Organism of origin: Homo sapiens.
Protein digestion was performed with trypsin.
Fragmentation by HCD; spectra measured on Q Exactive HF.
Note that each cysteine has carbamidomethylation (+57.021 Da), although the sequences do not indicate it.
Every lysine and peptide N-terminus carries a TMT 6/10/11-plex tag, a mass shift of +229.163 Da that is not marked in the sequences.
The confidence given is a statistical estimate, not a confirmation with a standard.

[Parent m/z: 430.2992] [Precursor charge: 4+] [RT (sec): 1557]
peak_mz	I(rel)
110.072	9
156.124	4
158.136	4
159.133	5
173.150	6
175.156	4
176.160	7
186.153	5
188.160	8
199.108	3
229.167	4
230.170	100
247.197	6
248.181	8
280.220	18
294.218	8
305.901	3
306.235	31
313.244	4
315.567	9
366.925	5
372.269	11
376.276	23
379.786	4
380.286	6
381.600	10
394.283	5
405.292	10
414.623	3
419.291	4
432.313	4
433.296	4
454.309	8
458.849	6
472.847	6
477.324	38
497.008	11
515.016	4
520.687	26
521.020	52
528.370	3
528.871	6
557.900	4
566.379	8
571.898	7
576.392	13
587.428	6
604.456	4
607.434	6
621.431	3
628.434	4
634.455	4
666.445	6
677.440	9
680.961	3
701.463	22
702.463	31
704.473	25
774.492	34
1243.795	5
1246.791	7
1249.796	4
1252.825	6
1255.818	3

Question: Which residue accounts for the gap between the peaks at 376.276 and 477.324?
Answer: The spacing of 101.048 matches threonine (T), whose residue mass is 101.048.

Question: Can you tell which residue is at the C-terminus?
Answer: Lysine, K.

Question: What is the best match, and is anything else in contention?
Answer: KKPTVTK
Confidence: secure
Runners-up: none close

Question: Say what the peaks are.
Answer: [(376.276, "y1+"), (477.324, "y2+"), (576.392, "y3+"), (677.440, "y4+"), (774.492, "y5+"), (566.379, "y6++"), (587.428, "b1+"), (294.218, "b1++"), (472.847, "b2++"), (315.567, "b2+++"), (571.898, "b4++"), (381.600, "b4+++"), (621.431, "b5++"), (414.623, "b5+++"), (230.170, "tag ion")]